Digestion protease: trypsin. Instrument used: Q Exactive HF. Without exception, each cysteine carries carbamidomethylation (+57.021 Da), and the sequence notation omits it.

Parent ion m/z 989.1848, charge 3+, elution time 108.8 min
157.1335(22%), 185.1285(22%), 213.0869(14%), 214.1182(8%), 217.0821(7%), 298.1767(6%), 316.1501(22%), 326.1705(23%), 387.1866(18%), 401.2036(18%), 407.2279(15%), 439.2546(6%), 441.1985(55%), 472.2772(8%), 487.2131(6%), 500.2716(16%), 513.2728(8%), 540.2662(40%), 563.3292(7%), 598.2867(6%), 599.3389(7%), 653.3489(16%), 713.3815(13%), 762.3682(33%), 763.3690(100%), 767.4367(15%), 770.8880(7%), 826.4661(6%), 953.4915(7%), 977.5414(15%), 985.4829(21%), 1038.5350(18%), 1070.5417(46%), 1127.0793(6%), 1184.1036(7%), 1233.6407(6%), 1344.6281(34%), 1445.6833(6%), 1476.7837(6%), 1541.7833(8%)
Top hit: AITDVVNIGIGGSDLGPYM[Oxidation]VTEALRPYK [90%]
Modified residues: oxidation on M19 | Chemical formula: C132H213N33O42S | Calculated monoisotopic mass: 2964.5267 Da | Precursor error: +2.0 ppm | Precursor neutral mass: 2964.533 Da | Order not shown by the fragments: A1-I2, T3-D4, G9-I10, G11-L15, G16-V20, T21-L24, P26-K28
Matched peaks: y20^2 1070.5417; b2 185.1285; a2 157.1335; internal TDV 316.1501; y18^2 985.4829; y20-64^2 1038.5350; b4 401.2036; b5 500.2716; y8 977.5414; y3 407.2279; b7 713.3815; a5 472.2772; y18-64^2 953.4915; y4 563.3292; y22^2 1184.1036; y13^2 770.8880; b6 599.3389; y23^2 1233.6407; y21^2 1127.0793; b8 826.4661; y13-64 1476.7837